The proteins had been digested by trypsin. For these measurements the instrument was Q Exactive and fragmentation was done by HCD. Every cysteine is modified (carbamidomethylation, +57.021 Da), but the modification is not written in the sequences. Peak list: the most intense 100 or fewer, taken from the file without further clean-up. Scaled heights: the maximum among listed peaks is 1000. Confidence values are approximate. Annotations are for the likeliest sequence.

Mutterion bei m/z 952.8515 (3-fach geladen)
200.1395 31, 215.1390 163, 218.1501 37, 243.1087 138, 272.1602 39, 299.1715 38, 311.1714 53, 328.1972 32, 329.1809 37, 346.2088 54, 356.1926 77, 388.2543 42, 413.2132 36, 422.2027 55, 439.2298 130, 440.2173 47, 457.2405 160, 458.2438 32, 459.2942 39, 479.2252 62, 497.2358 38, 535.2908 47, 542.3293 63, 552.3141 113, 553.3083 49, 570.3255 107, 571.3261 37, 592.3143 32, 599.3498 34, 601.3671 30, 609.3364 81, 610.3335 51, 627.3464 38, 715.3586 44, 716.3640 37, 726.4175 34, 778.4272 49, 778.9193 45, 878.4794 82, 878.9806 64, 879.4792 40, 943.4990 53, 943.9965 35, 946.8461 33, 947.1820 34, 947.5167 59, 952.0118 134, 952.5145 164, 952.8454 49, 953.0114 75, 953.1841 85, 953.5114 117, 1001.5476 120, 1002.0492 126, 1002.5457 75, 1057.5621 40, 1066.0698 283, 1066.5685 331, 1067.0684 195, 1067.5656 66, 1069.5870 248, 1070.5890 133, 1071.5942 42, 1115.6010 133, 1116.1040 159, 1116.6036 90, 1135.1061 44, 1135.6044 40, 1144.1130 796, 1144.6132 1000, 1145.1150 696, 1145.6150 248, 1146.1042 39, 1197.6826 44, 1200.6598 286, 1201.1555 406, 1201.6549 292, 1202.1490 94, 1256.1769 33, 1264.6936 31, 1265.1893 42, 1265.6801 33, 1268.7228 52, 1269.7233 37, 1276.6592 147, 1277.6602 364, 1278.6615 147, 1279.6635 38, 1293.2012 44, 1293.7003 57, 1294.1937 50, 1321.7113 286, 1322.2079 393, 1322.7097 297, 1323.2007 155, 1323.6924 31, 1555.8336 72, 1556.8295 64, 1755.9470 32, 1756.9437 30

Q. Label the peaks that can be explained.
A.
218.1501 → y2 +AK
388.2543 → y4 +GL
459.2942 → y5 +A
601.3671 → y7 +AA
1069.5870 → y11
1197.6826 → y12 +K
599.3498 → y12 2+
1268.7228 → y13 +A
1555.8336 → y16 +GTE
778.4272 → y16 2+
1755.9470 → y18 +SL
878.4794 → y18 2+
1001.5476 → y20 2+ +VF
1066.0698 → y21 2+ +E
1115.6010 → y22 2+ +V
1144.1130 → y23 2+ +G
1200.6598 → y24 2+ +I
1264.6936 → y25 2+ +Q
1293.2012 → y26 2+ +G
1321.7113 → y27 2+ +G
215.1390 → b2 +TL
272.1602 → b3 +G
329.1809 → b4 +G
457.2405 → b5 +Q
570.3255 → b6 +I
627.3464 → b7 +G
726.4175 → b8 +V
200.1395 → y2-H2O
943.4990 → y19-NH3 2+
1135.1061 → y23-H2O 2+
1256.1769 → y25-NH3 2+
311.1714 → b4-H2O
439.2298 → b5-H2O
440.2173 → b5-NH3
552.3141 → b6-H2O
609.3364 → b7-H2O
542.3293 → a6
946.8461 → p-H2O 3+
952.8454 → p 3+
243.1087 → internal GGQ
299.1715 → internal GQI
356.1926 → internal LGGQ
458.2438 → b5 13C
571.3261 → b6 13C
878.9806 → y18 2+ 13C
879.4792 → y18 2+ 13C2
943.9965 → y19-NH3 2+ 13C
947.1820 → p-H2O 3+ 13C
947.5167 → p-H2O 3+ 13C2
953.1841 → p 3+ 13C
953.5114 → p 3+ 13C2
1002.0492 → y20 2+ 13C
1002.5457 → y20 2+ 13C2
1066.5685 → y21 2+ 13C
1067.0684 → y21 2+ 13C2
1067.5656 → y21 2+ 13C3
1070.5890 → y11 13C
1071.5942 → y11 13C2
1116.1040 → y22 2+ 13C
1116.6036 → y22 2+ 13C2
1135.6044 → y23-H2O 2+ 13C
1144.6132 → y23 2+ 13C
1145.1150 → y23 2+ 13C2
1145.6150 → y23 2+ 13C3
1201.1555 → y24 2+ 13C
1201.6549 → y24 2+ 13C2
1202.1490 → y24 2+ 13C3
1265.1893 → y25 2+ 13C
1265.6801 → y25 2+ 13C2
1269.7233 → y13 13C
1293.7003 → y26 2+ 13C
1294.1937 → y26 2+ 13C2
1322.2079 → y27 2+ 13C
1322.7097 → y27 2+ 13C2
1323.2007 → y27 2+ 13C3
1556.8295 → y16 13C
1756.9437 → y18 13C

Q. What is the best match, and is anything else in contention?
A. TLGGQIGVEVFSLGTEAKPEEIAAAGLAK - 99%

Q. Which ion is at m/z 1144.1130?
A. The identity of the m/z 1144.1130 peak is y23 2+: the last 23 residues (GVEVFSLGTEAKPEEIAAAGLAK), charge 2+.

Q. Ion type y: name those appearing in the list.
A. y2, y4, y5, y7, y11, y12, y13, y16, y18, y20, y21, y22, y23, y24, y25, y26 and y27.

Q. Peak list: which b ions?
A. b2, b3, b4, b5, b6, b7 and b8.

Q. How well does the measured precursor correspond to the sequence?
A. Theoretical m/z = 952.8500, thus error = +1.6 ppm.